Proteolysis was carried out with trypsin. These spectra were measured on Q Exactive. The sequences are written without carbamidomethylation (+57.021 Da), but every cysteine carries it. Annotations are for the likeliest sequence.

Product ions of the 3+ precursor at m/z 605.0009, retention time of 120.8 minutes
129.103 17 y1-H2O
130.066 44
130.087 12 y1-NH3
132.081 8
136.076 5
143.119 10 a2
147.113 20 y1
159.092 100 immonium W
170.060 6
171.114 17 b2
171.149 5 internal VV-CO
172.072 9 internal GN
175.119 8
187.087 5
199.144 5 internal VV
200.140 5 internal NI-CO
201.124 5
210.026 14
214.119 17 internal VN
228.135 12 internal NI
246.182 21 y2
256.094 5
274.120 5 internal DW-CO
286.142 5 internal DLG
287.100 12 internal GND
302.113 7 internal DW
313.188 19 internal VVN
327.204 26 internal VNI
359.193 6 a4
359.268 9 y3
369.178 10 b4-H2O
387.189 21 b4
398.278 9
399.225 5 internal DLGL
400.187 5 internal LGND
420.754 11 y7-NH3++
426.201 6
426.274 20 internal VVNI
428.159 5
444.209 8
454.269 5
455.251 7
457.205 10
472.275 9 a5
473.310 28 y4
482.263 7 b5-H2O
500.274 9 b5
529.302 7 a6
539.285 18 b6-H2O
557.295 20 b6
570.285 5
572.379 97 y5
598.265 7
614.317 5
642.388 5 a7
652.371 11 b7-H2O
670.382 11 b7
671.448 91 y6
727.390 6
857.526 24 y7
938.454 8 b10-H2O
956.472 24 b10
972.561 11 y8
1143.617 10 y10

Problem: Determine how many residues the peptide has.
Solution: 17 residues in total.

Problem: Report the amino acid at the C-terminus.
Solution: It is lysine (K).

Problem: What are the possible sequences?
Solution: IGTDLGLGNDWVVNIVK, 0.99